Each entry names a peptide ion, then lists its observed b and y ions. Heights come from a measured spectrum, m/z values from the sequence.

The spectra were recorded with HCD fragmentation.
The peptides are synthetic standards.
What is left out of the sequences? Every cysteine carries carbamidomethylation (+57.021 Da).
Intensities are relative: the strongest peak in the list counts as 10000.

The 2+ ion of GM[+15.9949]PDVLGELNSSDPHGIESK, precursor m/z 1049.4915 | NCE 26
147.1128  233 [y1+]
205.0641  1395 [b2+]
234.1448  698 [y2+]
363.1874  1395 [y3+]
417.1439  698 [b4+]
516.2123  2325 [b5+]
533.2930  1163 [y5+]
629.2963  2094 [b6+]
670.3519  465 [y6+]
686.3178  465 [b7+]
767.4046  10000 [y7+]
815.3604  930 [b8+]
841.4232  698 [y16++]
882.4316  930 [y8+]
928.4445  930 [b9+]
947.4631  7905 [y18++]
969.4636  698 [y9+]
1042.4874  465 [b10+]
1056.4956  930 [y10+]
1170.5386  2325 [y11+]
1283.6227  1860 [y12+]
1331.5784  1628 [b13+]
1412.6652  698 [y13+]
1469.6866  3721 [y14+]
1565.6901  465 [b15+]
1582.7708  1628 [y15+]
1681.8391  465 [y16+]
1735.7955  465 [b17+]

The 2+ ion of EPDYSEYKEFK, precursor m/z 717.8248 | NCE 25
147.1128  3301 [y1+]
227.1026  600 [b2+]
294.1812  9600 [y2+]
342.1296  300 [b3+]
423.2238  2500 [y3+]
465.7320  800 [y7++]
505.1929  600 [b4+]
547.2637  7500 [y8++]
551.3188  2200 [y4+]
592.2249  200 [b5+]
604.7772  4700 [y9++]
653.3035  7202 [y10++]
714.3821  4299 [y5+]
843.4247  3501 [y6+]
884.3309  200 [b7+]
930.4567  10000 [y7+]
1012.4258  200 [b8+]
1093.5200  2300 [y8+]
1141.4684  1500 [b9+]
1208.5470  2400 [y9+]
1288.5369  1000 [b10+]

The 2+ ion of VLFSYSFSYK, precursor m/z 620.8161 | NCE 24
213.1598  4099 [b2+]
360.2282  500 [b3+]
397.2082  200 [y3+]
447.2602  200 [b4+]
514.7398  1500 [y8++]
544.2766  200 [y4+]
571.2819  300 [y9++]
631.3086  800 [y5+]
794.3719  1300 [y6+]
881.4039  3301 [y7+]
1028.4724  10000 [y8+]
1141.5564  900 [y9+]